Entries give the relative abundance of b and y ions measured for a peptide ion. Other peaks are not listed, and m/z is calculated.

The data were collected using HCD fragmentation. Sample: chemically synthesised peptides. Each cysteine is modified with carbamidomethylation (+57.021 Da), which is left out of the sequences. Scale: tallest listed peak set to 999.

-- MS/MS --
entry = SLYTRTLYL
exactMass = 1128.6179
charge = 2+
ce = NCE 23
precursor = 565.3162
(132.102 200) "y1", (201.123 330) "b2",
(295.165 430) "y2", (364.187 50) "b3",
(418.237 50) "b7++", (465.258 120) "y7++",
(521.800 20) "y8++", (621.336 60) "b5",
(665.398 60) "y5", (722.383 70) "b6",
(766.446 280) "y6", (835.467 649) "b7",
(929.509 999) "y7", (998.531 390) "b8"

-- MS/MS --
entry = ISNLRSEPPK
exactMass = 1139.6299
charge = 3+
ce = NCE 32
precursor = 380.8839
(147.113 131) "y1", (201.123 65) "b2",
(244.166 737) "y2", (315.166 33) "b3",
(341.218 999) "y3", (413.743 33) "y7++",
(470.764 115) "y8++", (514.280 770) "y9++",
(557.293 33) "y5", (713.394 49) "y6",
(800.426 33) "b7", (826.478 33) "y7"

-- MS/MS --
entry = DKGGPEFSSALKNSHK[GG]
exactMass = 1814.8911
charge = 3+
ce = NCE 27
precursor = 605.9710
(244.129 170) "b2", (261.156 190) "y1",
(364.196 30) "y5++", (398.215 30) "y2",
(420.738 30) "y6++", (456.257 20) "y7++",
(485.247 50) "y3", (543.289 30) "y9++",
(584.267 70) "b6", (599.290 160) "y4",
(616.823 50) "y10++", (727.385 120) "y5",
(729.870 170) "y12++", (758.381 210) "y13++",
(778.379 160) "b15++", (786.892 999) "y14++",
(840.469 60) "y6", (976.437 70) "b10",
(998.538 40) "y8", (1085.570 50) "y9",
(1089.521 60) "b11"

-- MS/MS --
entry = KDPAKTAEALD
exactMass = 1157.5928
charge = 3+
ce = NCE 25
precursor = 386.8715
(134.045 999) "y1", (244.129 260) "b2",
(247.129 70) "y2", (341.182 20) "b3",
(356.703 30) "b7++", (412.219 200) "b4",
(421.224 140) "b8++", (456.743 699) "b9++",
(513.285 270) "b10++", (540.314 70) "b5",
(641.362 30) "b6", (712.399 50) "b7",
(841.441 40) "b8", (912.479 100) "b9"

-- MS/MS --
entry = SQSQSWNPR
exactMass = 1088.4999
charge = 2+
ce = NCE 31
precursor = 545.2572
(175.119 30) "y1", (216.098 450) "b2",
(272.172 200) "y2", (303.130 80) "b3",
(386.215 130) "y3", (572.294 170) "y4",
(659.326 420) "y5", (787.385 220) "y6",
(874.417 999) "y7"

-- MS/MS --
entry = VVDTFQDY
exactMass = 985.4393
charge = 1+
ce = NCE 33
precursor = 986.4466
(182.081 589) "y1", (199.144 949) "b2",
(297.108 120) "y2", (314.171 659) "b3",
(415.219 999) "b4", (425.167 450) "y3",
(562.287 240) "b5", (572.235 110) "y4",
(690.346 120) "b6"

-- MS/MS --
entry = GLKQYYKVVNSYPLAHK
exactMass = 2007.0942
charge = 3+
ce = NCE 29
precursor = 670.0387
(147.113 320) "y1", (171.113 110) "b2",
(283.176 70) "y5++", (284.172 410) "y2",
(299.208 100) "b3", (355.209 190) "y3",
(364.708 30) "y6++", (408.224 20) "y7++",
(427.266 260) "b4", (441.248 70) "b7++",
(465.246 30) "y8++", (468.293 60) "y4",
(490.782 280) "b8++", (514.780 30) "y9++",
(540.316 180) "b9++", (564.314 40) "y10++",
(565.346 999) "y5", (590.330 130) "b5",
(597.338 60) "b10++", (628.362 130) "y11++",
(640.854 80) "b11++", (709.893 150) "y12++",
(722.385 80) "b12++", (728.409 180) "y6",
(753.393 230) "b6", (791.425 260) "y13++",
(815.441 290) "y7", (855.454 410) "y14++",
(862.972 60) "b15++", (881.488 110) "b7",
(919.502 150) "y15++", (929.484 519) "y8",
(931.502 90) "b16++", (980.556 90) "b8",
(1028.552 360) "y9", (1079.625 50) "b9",
(1127.621 140) "y10", (1255.716 30) "y11",
(1443.763 20) "b12"

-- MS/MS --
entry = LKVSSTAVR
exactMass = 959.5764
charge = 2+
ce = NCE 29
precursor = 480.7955
(175.119 40) "y1", (242.186 260) "b2",
(341.255 110) "b3", (345.224 20) "y3",
(424.253 300) "y8++", (446.272 50) "y4",
(533.304 100) "y5", (620.336 470) "y6",
(719.405 999) "y7", (847.500 30) "y8"

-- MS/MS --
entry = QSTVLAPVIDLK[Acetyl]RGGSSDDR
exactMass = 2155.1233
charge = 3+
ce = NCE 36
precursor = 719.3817
(175.119 430) "y1", (216.098 190) "b2",
(290.146 689) "y2", (317.146 60) "b3",
(416.214 20) "b4", (510.247 20) "y9++",
(529.298 60) "b5", (566.789 500) "y10++",
(624.302 60) "y11++", (680.844 120) "y12++",
(693.280 120) "y7", (730.379 90) "y13++",
(778.905 999) "y14++", (814.424 649) "y15++",
(870.966 629) "y16++", (920.500 180) "y17++",
(971.024 240) "y18++", (1014.540 120) "y19++"

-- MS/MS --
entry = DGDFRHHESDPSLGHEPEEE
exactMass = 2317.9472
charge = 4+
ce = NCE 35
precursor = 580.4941
(148.060 999) "y1", (173.056 30) "b2",
(277.103 40) "y2", (288.083 20) "b3",
(296.130 10) "b5++", (399.495 10) "b10+++",
(433.189 120) "b7++", (497.710 190) "b8++",
(541.226 190) "b9++", (563.245 140) "b15+++",
(591.252 80) "b5", (598.739 739) "b10++",
(606.259 280) "b16+++", (638.610 90) "b17+++",
(647.266 40) "b11++", (681.624 110) "b18+++",
(690.782 60) "b12++", (724.639 20) "b19+++",
(728.311 120) "b6", (775.835 210) "b14++",
(844.364 60) "b15++", (865.370 30) "b7",
(908.885 80) "b16++", (1196.472 60) "b10"

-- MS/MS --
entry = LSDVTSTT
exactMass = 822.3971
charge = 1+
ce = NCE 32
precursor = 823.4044
(120.066 20) "y1", (201.123 220) "b2",
(221.113 170) "y2", (308.145 20) "y3",
(316.150 999) "b3", (409.193 70) "y4",
(415.219 180) "b4", (508.261 20) "y5",
(516.266 210) "b5", (603.298 40) "b6",
(623.288 10) "y6", (704.346 20) "b7"

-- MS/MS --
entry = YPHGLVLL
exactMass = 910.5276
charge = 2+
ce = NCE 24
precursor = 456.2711
(132.102 999) "y1", (245.186 539) "y2",
(261.123 20) "b2", (334.182 70) "b6++",
(344.254 10) "y3", (390.724 160) "b7++",
(398.182 30) "b3", (455.204 10) "b4",
(568.288 90) "b5", (667.356 819) "b6",
(780.440 759) "b7"

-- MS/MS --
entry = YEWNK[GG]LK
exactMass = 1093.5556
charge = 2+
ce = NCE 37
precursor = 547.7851
(147.113 260) "y1", (260.197 210) "y2",
(293.113 370) "b2", (479.193 20) "b3",
(502.335 569) "y3", (593.235 20) "b4",
(616.378 679) "y4", (802.457 999) "y5",
(835.373 20) "b5", (931.500 310) "y6"